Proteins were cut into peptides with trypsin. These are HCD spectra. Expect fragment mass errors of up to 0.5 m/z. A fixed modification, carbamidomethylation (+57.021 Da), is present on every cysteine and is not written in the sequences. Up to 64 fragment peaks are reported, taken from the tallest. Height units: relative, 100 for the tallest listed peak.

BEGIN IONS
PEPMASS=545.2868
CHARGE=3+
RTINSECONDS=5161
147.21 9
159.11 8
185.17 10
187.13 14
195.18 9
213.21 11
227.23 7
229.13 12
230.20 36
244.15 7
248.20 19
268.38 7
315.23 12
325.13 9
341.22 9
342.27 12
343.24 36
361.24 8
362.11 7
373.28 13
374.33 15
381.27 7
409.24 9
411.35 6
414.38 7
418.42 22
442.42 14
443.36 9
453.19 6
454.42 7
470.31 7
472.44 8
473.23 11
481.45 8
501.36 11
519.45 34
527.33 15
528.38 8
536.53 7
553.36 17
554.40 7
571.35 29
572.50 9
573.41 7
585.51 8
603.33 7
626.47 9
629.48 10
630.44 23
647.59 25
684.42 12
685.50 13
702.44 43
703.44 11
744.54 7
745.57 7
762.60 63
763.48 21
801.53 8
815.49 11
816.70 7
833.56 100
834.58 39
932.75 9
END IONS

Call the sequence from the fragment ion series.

For precursor m/z 545.2868 and charge 3+: neutral mass 1632.839 Da.

y ions read from the C-terminal end; the starting point is water plus a proton (19.018):
y1 147.21: +128.19 = K/Q
y2 248.20: +100.99 = T
y3 361.24: +113.04 = L/I
y4 418.42: +57.18 = G
y5 519.45: +101.03 = T
y6 647.59: +128.14 = K/Q
y7 762.60: +115.01 = D
y8 833.56: +70.96 = A
y9 932.75: +99.19 = V
How far from the last y ion to MH+? 701.10 = an unassigned stretch

Starting from a proton (1.007), the b series reads from the N-terminus:
b2 230.20: +229.19 = a gap, perhaps D + N, or K/Q + T
b3 343.24: +113.04 = L/I
b4 442.42: +99.18 = V
b5 571.35: +128.93 = E
b6 702.44: +131.09 = M
b7 801.53: +99.09 = V

Combined: [229.19]LVEMVAD(K/Q)TGLT(K/Q). These steps give only the mass of each gap. Read L as L or I.

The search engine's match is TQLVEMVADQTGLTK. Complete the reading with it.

- TQ: calculated 229.106, observed 229.19
The peptide's calculated mass is 1632.839 Da.

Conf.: 99%
Peak annotations:
ion	m/z
y1	147.21
b2-17	213.21
b2	230.20
y2	248.20
b3	343.24
y3	361.24
a4	414.38
y4	418.42
b4	442.42
y5	519.45
b5-18	553.36
b5	571.35
b5 13C	572.50
y6-18	629.48
y6-17	630.44
y6	647.59
b6-18	684.42
b6	702.44
b6 13C	703.44
y7-17	745.57
y7	762.60
y7 13C	763.48
b7	801.53
y8-18	815.49
y8	833.56
y8 13C	834.58
y9	932.75